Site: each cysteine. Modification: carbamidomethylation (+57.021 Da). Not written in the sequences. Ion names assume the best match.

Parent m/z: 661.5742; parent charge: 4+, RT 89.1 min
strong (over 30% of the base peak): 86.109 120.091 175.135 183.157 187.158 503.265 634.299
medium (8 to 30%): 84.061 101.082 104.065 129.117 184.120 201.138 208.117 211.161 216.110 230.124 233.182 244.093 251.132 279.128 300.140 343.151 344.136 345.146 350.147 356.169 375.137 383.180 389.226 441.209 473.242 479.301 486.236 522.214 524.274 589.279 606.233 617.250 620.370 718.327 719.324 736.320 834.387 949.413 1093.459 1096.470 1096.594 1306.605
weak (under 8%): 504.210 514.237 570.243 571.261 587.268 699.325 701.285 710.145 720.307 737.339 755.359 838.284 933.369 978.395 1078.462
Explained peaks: y3 +VDR 389.226, y4 +N 503.265, y5 +M 634.299, y7 +SL 834.387, y8 +D 949.413, y9 +F 1096.470, y11 +PI 1306.605, b5 589.279, b6 +F 736.320, y4-17 486.236, y5-17 617.250, y9-18 1078.462, b4-17 441.209, b5-18 571.261, b6-18 718.327, b6-17 719.324
Hits:
- ITNEMFIQMTKPIFDSLMNVDR	tentative
- ITNEMFIQMTQPIFDSLMNVDR	tentative
Measured neutral mass: 2642.268 Da

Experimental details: Sample conditions: organism: Helicobacter pylori. The proteins had been digested by trypsin.